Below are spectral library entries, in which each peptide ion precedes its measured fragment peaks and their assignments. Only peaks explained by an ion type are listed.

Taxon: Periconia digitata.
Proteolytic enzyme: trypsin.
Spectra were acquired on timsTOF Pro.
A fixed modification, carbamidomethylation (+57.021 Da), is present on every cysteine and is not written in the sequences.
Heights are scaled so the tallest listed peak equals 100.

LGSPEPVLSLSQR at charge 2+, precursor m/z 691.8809
258.138 | 1.29 b3
390.204 | 2.51 y3
456.244 | 2.62 a5
466.225 | 2.21 b5-18
484.233 | 8.56 b5
503.285 | 1.31 y4
581.285 | 1.10 b6
590.319 | 10.01 y5
606.827 | 7.68 y11^2
607.329 | 11.30 y11^2 iso1
635.341 | 1.55 y12^2
662.356 | 1.18 b7-18
680.354 | 3.65 b7
703.408 | 15.27 y6
793.440 | 1.93 b8
802.477 | 4.94 y7
899.525 | 68.95 y8
1010.564 | 1.32 y9-18
1028.563 | 5.90 y9
1107.608 | 4.11 y10-18
1125.614 | 41.38 y10
1194.633 | 11.77 y11-18
1251.656 | 1.26 y12-18
1382.753 | 100.00 precursor
Probability: 99%

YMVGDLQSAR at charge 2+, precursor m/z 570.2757
267.114 | 15.14 a2
295.107 | 7.34 b2
333.183 | 1.50 y3
394.177 | 1.82 b3
423.221 | 5.13 y8^2
561.270 | 1.48 precursor-18^2
561.772 | 5.33 precursor-17^2
574.325 | 11.24 y5
672.318 | 2.53 y6-17
689.354 | 15.16 y6
728.363 | 2.61 y7-18
746.373 | 82.91 y7
827.428 | 1.88 y8-18
845.442 | 100.00 y8
976.474 | 13.73 y9
Probability: 99%

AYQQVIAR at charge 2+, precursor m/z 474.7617
207.111 | 3.53 a2
229.130 | 4.29 y2-17
235.103 | 2.34 b2
257.123 | 1.74 int. QQ
342.212 | 6.93 y3-17
420.183 | 5.76 int. YQQ
458.301 | 27.44 y4
491.228 | 2.73 b4
569.351 | 3.29 y5-17
586.362 | 73.34 y5
590.292 | 6.54 b5
697.393 | 52.15 y6-17
714.420 | 100.00 y6
877.492 | 2.79 y7
Probability: 99%